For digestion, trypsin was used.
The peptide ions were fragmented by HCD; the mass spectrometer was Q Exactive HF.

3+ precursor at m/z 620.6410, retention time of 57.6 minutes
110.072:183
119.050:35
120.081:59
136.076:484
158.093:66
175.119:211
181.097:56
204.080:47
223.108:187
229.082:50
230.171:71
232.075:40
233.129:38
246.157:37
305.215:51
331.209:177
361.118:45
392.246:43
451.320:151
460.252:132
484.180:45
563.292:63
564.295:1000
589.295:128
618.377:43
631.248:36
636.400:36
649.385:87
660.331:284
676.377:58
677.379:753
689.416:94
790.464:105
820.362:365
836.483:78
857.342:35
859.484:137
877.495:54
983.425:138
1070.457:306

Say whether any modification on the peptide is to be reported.
Yes, modified as follows: a TMTpro tag on the N-terminus and carbamidomethylation on C8.

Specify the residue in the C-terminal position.
Arginine, symbol R.

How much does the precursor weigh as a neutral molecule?
Taking the proton mass 1.00728 off the m/z and then multiplying by 3 gives 1858.901 Da.

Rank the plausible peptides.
{"(+304.21)-SGDLISYC(+57.02)AEEGVR": 0.99}

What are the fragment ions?
136.076 immonium Y | 158.093 y1-NH3 | 175.119 y1 | 204.080 int C(+57.02)A-CO | 232.075 int C(+57.02)A | 305.215 intact tag | 331.209 y3 | 361.118 int C(+57.02)AE | 392.246 b1 | 460.252 y4 | 564.295 b3 | 589.295 y5 | 649.385 a4 | 660.331 y6 | 677.379 b4 | 790.464 b5 | 820.362 y7 | 859.484 b6-H2O | 877.495 b6 | 983.425 y8 | 1070.457 y9